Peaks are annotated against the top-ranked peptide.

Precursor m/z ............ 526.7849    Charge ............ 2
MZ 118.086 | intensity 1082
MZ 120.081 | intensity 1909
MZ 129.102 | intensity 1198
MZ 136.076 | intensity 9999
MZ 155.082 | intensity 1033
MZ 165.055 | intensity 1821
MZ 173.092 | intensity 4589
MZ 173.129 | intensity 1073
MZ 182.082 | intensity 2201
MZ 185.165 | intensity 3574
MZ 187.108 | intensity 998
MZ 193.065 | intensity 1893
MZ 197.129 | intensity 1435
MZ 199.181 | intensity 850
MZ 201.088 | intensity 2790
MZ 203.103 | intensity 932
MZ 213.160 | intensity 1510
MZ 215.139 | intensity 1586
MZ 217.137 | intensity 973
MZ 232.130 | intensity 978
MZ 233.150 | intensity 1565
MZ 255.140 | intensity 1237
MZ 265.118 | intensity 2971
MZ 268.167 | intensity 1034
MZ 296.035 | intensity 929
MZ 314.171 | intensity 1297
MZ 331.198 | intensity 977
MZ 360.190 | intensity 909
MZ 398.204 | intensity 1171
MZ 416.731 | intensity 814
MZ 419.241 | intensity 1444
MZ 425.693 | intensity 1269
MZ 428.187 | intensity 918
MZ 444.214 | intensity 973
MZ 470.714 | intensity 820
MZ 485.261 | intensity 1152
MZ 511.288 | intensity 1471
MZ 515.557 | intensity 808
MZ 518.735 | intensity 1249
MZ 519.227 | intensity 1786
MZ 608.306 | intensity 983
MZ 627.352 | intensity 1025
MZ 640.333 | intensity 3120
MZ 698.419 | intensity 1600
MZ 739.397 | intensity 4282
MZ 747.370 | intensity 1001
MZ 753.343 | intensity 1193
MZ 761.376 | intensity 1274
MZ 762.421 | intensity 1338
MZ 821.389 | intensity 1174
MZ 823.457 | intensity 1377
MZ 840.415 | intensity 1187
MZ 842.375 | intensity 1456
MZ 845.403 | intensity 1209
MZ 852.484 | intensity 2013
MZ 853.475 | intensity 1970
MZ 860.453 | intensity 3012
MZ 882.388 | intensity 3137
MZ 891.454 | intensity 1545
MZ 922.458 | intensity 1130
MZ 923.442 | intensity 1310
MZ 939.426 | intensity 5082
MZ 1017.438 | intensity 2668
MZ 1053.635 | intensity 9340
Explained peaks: a2 (173.092), b2 (201.088), b3 (314.171), y3 (398.204), y4 (511.288), y5 (640.333), y6 (739.397), y7 (852.484)
Assignment: AEIVELHEI
Estimated confidence: firm
Modified residues: none
Formula: C47H77N11O16
Error: +0.3 ppm
Share of listed intensity explained: 17%
Bonds covered: 5 of 8
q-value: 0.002
Protein: Transcriptional repressor protein YY1 (YY1, P25490)
Location: 18-26
Protein's organism: Homo sapiens
Measured neutral mass: 1051.555 Da
Order taken from the database: A1-E2, H7-I9

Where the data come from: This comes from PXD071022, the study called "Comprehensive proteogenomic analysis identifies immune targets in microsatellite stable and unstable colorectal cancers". The sample was taken from Homo sapiens. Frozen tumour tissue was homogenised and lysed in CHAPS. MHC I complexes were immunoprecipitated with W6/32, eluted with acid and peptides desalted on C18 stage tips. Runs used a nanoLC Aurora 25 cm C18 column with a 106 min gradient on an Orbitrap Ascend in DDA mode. The sample: material: primary tumor tissue (large intestine); clinical group: mucinous adenocarcinoma; extract: HLA class I peptides (W6/32 immunoprecipitation). The workflow contained no protease digestion step. Recorded on Orbitrap Ascend.